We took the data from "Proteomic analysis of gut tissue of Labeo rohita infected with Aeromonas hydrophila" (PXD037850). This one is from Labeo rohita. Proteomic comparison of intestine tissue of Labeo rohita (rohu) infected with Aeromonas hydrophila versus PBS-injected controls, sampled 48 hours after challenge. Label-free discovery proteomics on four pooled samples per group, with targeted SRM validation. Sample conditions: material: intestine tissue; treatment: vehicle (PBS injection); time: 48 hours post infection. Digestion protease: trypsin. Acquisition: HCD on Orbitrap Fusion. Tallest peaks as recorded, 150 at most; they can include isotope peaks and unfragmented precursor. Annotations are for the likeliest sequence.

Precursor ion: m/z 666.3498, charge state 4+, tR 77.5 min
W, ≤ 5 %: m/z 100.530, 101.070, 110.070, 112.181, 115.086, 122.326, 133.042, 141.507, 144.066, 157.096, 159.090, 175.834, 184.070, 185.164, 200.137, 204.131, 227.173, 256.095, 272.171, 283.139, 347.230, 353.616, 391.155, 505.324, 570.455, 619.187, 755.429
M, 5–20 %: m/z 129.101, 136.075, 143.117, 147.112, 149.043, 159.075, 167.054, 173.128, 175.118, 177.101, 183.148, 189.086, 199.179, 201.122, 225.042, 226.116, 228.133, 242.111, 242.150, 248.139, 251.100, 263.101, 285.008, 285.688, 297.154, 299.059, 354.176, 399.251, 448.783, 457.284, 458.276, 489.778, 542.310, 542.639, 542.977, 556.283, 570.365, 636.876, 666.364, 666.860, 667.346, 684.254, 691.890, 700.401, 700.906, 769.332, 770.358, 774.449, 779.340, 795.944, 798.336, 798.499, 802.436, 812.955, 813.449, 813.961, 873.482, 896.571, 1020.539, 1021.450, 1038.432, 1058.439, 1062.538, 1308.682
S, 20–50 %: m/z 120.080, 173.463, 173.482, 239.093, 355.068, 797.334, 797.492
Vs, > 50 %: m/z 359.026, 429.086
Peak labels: 175.118 is y1, 272.171 is y2, 457.284 is y4, 570.365 is y5, 285.688 is y5++, 797.492 is y8, 399.251 is y8++, 896.571 is y9, 448.783 is y9++, 505.324 is y10++, 700.401 is y13++, 812.955 is y15++, 542.310 is y15+++, 684.254 is b7, 797.334 is b8, 1038.432 is b11, 691.890 is y13-NH3++, 755.429 is y14-H2O++, 256.095 is b3-H2O, 189.086 is a2, 228.133 is internal-GGI, 242.111 is internal-PGS, 354.176 is internal-PQQ, 391.155 is internal-QFD, 101.070 is imm. Q, 110.070 is imm. H, 120.080 is imm. F, 700.906 is y13++ M+1, 798.336 is b8 M+1, 798.499 is y8 M+1
Putative IDs:
#1 DTGASHDIPGSPQQFDLVGGILGKPR [fairly confident, 90%]
Mods: none
Formula: C116H184N34O38
Intensity explained: 31%
Species: Labeo rohita
Neutral mass: 2661.370 Da